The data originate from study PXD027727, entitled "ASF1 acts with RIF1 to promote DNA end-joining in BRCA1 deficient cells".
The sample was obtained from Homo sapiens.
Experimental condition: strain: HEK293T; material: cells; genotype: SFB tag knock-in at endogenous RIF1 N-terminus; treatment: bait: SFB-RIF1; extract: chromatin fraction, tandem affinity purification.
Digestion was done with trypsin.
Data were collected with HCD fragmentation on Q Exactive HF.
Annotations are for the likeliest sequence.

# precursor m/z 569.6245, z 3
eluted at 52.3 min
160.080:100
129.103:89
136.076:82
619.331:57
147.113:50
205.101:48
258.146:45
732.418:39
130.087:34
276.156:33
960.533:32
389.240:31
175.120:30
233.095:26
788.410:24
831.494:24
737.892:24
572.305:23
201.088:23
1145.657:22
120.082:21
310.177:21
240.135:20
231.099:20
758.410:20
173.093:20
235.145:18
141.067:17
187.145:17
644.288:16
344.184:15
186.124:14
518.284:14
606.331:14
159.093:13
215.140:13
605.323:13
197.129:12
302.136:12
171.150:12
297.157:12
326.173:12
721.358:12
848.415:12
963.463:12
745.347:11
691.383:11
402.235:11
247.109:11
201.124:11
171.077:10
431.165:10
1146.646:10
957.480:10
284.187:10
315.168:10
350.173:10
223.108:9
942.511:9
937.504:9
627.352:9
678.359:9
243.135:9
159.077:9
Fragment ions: 147.11 y1, 276.16 y2, 389.24 y3, 518.28 y4, 619.33 y5, 732.42 y6, 831.49 y7, 960.53 y8, 1145.66 y10, 737.89 y13²⁺, 788.41 y14²⁺, 233.10 b2, 129.10 y1-H2O, 130.09 y1-NH3, 258.15 y2-H2O, 942.51 y8-H2O, 205.10 a2, 297.16 EGK-H2O internal, 302.14 TGE(+14.02) internal, 315.17 EGK internal, 326.17 ITE-H2O internal, 344.18 ITE internal
Likeliest peptide: MTGE(+14.02)EGKEVITEIEK - weak or MTGEE(+14.02)GKEVITEIEK - weak
Protein's organism: Homo sapiens